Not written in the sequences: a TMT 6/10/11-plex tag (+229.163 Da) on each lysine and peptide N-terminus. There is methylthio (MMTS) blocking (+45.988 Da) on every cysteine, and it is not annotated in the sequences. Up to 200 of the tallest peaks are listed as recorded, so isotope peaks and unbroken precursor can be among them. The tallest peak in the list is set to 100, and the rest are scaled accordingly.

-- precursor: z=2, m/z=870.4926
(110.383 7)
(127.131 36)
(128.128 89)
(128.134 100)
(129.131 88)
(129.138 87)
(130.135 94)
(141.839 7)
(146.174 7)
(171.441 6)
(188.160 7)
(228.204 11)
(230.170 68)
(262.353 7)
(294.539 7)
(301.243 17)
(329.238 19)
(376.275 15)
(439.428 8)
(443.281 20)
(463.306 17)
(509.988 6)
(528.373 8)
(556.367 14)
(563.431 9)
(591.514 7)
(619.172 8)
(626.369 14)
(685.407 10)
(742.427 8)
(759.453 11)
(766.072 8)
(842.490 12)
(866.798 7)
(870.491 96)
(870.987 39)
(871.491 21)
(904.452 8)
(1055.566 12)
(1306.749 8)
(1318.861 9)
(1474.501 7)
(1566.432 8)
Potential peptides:
- VNLEGQPFYSK - firm, 99%
Elemental formula: C75[13C]8H128N16[15N]2O22
Backbone bonds with an ion: 8 of 10
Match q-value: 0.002
Species: Oryctolagus cuniculus
Peptide ends: one end was not made by the enzyme
Order not fixed by the main ion series: Q6-F8
Interpreted peaks: 127.13 tag reporter, 128.13 tag reporter, 128.13 tag reporter, 129.13 tag reporter, 129.14 tag reporter, 130.14 tag reporter, 230.17 tag ion, 301.24 a1, 329.24 b1, 376.28 y1, 443.28 b2, 463.31 y2, 528.37 a3, 556.37 b3, 626.37 y3, 685.41 b4, 742.43 b5, 870.49 precursor++, 870.99 precursor++ isotope, 871.49 precursor++ 2nd isotope, 1055.57 y7

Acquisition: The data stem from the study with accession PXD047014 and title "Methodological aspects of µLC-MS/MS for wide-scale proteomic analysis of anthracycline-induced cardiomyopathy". Organism(s): Oryctolagus cuniculus. Sample conditions: strain: New Zealand White; material: left ventricular myocardium; tmt channels: daunorubicin-treated and saline control, 3 animals each. Protease for the digest: trypsin. The measurements used Q Exactive as the mass spectrometer and HCD for fragmentation.